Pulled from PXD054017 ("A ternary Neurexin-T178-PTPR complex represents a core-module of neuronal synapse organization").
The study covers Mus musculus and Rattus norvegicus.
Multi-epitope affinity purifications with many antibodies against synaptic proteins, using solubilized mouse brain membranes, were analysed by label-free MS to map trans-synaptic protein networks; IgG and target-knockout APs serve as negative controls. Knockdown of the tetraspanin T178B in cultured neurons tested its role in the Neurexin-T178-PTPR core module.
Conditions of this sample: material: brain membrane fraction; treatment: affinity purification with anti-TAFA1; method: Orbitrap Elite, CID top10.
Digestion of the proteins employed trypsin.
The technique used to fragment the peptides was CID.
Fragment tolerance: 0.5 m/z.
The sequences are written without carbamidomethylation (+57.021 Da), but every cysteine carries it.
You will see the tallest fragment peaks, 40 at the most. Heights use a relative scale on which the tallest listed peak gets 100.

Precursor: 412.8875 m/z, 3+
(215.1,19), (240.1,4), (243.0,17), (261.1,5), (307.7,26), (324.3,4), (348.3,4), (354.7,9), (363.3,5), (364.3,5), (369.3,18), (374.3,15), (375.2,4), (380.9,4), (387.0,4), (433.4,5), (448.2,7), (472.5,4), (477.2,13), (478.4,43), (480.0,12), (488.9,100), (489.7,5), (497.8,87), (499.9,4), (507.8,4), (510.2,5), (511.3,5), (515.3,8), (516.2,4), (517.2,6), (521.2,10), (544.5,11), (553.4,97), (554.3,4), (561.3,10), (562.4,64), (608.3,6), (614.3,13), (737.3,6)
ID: LEEKESFLNK
How sure: 99%
Next best: -
Modifications: none
Formula: C55H89N13O19
Mass error: +0.7 ppm
Intensity explained: 69%
Observed mass: 1235.641 Da
Order not shown by the fragments: N9-K10
Annotation: 215.1 is a2; 243.0 is b2; 261.1 is y2; 369.3 is y6^2+; 374.3 is y3; 375.2 is y3 isotope; 433.4 is y7^2+; 480.0 is b8-18^2+; 488.9 is b8^2+; 497.8 is y8^2+; 521.2 is y4; 553.4 is y9-18^2+; 562.4 is y9^2+; 608.3 is y5; 737.3 is y6